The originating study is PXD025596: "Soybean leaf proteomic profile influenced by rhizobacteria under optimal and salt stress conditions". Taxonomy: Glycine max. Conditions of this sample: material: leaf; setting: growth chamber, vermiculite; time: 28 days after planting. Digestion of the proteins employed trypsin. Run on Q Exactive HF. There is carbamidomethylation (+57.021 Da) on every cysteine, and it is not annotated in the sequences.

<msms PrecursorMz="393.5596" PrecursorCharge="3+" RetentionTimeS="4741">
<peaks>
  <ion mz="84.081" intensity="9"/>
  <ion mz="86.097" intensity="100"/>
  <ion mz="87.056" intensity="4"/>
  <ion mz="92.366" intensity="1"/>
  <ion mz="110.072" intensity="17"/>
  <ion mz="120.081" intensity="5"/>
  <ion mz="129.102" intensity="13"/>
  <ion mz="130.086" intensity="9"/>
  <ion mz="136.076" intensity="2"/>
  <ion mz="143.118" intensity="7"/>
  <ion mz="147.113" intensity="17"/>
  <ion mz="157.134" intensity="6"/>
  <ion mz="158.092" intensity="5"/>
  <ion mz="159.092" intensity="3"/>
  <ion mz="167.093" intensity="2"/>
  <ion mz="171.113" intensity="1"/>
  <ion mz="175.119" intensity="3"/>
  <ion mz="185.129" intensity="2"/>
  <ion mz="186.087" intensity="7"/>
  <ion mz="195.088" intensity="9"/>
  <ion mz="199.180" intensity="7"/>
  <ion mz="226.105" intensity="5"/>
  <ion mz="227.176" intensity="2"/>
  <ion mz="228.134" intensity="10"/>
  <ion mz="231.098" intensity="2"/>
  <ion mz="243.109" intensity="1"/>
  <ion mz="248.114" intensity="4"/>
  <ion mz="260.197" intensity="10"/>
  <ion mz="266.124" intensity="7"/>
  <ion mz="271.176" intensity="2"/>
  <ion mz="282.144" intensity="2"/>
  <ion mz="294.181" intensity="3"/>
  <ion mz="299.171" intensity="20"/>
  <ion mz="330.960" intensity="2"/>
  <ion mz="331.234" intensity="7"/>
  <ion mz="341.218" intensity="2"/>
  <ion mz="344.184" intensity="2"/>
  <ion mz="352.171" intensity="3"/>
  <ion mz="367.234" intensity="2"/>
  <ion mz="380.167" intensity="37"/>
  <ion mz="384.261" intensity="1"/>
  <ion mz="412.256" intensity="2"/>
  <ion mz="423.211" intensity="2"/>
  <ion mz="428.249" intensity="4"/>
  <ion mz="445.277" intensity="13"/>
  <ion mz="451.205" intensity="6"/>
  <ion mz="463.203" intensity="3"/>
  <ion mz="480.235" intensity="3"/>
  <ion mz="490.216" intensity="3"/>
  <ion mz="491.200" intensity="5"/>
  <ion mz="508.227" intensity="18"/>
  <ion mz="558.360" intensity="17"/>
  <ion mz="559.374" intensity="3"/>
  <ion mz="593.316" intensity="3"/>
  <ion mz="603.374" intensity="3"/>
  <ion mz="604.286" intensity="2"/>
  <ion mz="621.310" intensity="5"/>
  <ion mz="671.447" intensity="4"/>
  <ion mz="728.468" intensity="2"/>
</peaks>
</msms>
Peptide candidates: {"HGANAGLLNALK": "99%"}
Mods: none
Precursor error: +0.2 ppm
Order not fixed by the main ion series: H1-G2
Explained peaks: imm K-NH3 at 84.081, imm L/I at 86.097, imm N at 87.056, imm H at 110.072, y1-H2O at 129.102, y1-NH3 at 130.086, int GL-CO at 143.118, y1 at 147.113, int AL-CO at 157.134, int AN-CO at 158.092, a2 at 167.093, int GL at 171.113, int AL at 185.129, int AN at 186.087, b2 at 195.088, int LL-CO at 199.180, b5++ at 226.105, int LL at 227.176, int LN at 228.134, int GAN at 243.109, b3-H2O at 248.114, y2 at 260.197, b3 at 266.124, int LNA at 299.171, y3 at 331.234, int LLN at 341.218, a4 at 352.171, b4 at 380.167, int LLNA at 412.256, a5 at 423.211, y4-NH3 at 428.249, y4 at 445.277, b5 at 451.205, a6 at 480.235, b6-H2O at 490.216, b6-NH3 at 491.200, b6 at 508.227, y5 at 558.360, a7 at 593.316, b7-NH3 at 604.286, b7 at 621.310, y6 at 671.447, y7 at 728.468